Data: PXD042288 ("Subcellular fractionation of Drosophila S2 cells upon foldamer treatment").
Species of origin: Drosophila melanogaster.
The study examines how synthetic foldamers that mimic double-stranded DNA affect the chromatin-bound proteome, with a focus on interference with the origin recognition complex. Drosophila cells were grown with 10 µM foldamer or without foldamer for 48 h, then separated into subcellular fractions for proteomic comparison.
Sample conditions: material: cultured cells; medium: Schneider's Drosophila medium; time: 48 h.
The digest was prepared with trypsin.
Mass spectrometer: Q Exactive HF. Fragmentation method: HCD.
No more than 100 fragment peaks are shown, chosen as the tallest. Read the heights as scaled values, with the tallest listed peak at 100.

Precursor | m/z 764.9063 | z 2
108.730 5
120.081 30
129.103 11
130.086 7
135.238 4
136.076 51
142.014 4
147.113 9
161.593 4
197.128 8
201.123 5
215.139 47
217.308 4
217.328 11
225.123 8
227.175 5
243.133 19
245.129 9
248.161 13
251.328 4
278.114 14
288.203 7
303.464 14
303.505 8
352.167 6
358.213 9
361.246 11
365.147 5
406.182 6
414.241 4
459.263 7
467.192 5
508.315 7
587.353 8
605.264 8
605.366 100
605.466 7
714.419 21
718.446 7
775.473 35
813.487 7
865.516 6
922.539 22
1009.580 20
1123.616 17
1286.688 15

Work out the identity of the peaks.
m/z 605.366: y(5)
m/z 136.076: immonium Y
m/z 215.139: a(2)
m/z 775.473: y(7)
m/z 120.081: immonium F
m/z 922.539: y(8)
m/z 1009.580: y(9)
m/z 243.133: b(2)
m/z 1123.616: y(10)
m/z 1286.688: y(11)
m/z 278.114: int(YN)
m/z 248.161: y(2)
m/z 129.103: y(1)-H2O
m/z 361.246: y(3)
m/z 245.129: int(PF)
m/z 358.213: int(IPF)
m/z 147.113: y(1)
m/z 587.353: y(5)-H2O
m/z 225.123: b(2)-H2O
m/z 459.263: int(PFLT)
m/z 718.446: y(6)
m/z 130.086: y(1)-NH3
m/z 508.315: y(4)
m/z 365.147: int(YNS)

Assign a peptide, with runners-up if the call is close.
  ELYNSFGIPFLTK (99%)

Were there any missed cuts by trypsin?
No missed cleavages.

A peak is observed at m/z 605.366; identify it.
mz=605.366; ion=y(5); description=the last 5 residues (PFLTK), charge 1+

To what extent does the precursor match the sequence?
The calculated m/z equals 764.9059; accordingly, the error equals +0.5 ppm.

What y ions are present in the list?
y1, y2, y3, y4, y5, y6, y7, y8, y9, y10 and y11.